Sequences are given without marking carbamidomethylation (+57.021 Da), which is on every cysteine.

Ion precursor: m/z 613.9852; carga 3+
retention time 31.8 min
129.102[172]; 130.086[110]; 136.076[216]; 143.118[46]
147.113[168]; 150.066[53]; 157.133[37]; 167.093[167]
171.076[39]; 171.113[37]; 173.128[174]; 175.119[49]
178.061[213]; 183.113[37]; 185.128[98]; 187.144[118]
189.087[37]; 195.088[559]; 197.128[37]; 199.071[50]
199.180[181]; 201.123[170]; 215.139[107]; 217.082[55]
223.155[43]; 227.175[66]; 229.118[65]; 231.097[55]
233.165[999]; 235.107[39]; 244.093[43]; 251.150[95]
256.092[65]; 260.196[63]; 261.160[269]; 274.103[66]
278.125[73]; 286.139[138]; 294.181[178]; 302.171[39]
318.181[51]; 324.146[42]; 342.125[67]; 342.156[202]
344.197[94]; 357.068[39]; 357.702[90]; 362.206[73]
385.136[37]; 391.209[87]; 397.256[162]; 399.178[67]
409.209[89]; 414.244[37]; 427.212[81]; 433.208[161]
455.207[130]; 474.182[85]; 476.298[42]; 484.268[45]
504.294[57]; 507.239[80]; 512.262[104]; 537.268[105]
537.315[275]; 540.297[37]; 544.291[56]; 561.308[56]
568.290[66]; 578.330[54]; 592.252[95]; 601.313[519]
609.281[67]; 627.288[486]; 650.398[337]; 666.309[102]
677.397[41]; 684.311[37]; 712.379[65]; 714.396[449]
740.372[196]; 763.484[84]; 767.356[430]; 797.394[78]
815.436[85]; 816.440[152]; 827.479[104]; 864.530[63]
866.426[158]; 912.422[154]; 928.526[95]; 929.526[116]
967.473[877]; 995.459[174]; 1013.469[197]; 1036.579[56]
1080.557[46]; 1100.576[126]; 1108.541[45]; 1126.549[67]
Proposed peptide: GHFGLDIGDTLIGM(+15.99)HIK, probability 99%
PTMs: oxidation on M14 | Elemental formula: C82H130N22O24S | Calculated monoisotopic mass: 1838.9349 Da | Precursor mass error: -0.6 ppm | Share of listed intensity explained: 48% | Backbone bonds with an ion: 15 of 16 | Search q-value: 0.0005 | From protein: UPF0340 protein TEPIRE1_2167 (TEPIRE1_2167, F4LQY4) | Residues: 128-144 | Organism: Tepidanaerobacter acetatoxydans | Observed mass: 1838.934 Da
Matched peaks: 147.113 [y1] | 260.196 [y2] | 397.256 [y3] | 544.291 [y4] | 601.313 [y5] | 714.396 [y6] | 357.702 [y6^2+] | 827.479 [y7] | 414.244 [y7^2+] | 928.526 [y8] | 1100.576 [y10] | 195.088 [b2] | 342.156 [b3] | 399.178 [b4] | 512.262 [b5] | 627.288 [b6] | 740.372 [b7] | 797.394 [b8] | 912.422 [b9] | 1013.469 [b10] | 507.239 [b10^2+] | 1126.549 [b11] | 129.102 [y1-H2O] | 130.086 [y1-NH3] | 537.315 [y5-CH4SO] | 650.398 [y6-CH4SO] | 763.484 [y7-CH4SO] | 864.530 [y8-CH4SO] | 1036.579 [y10-CH4SO] | 712.379 [y13-H2O^2+] | 324.146 [b3-H2O] | 609.281 [b6-H2O] | 995.459 [b10-H2O] | 1108.541 [b11-H2O] | 167.093 [a2] | 484.268 [a5] | 256.092 [int(GDT-H2O)] | 274.103 [int(GDT)] | 286.139 [int(GLD)] | 318.181 [int(FGL)] | 342.125 [int(GM(+15.99)H)] | 433.208 [int(FGLD)] | 455.207 [int(IGM(+15.99)H)]

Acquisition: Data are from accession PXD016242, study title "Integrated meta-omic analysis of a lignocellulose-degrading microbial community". Sample details: organism: SEM1b microbial consortium (Ruminiclostridium thermocellum, Coprothermobacter proteolyticus, Methanothermobacter thermautotrophicus and others); material: cells from culture; medium: spruce cellulose medium; time: 13 h. Protease: trypsin. Mass spectrometer Q Exactive, fragmentation HCD.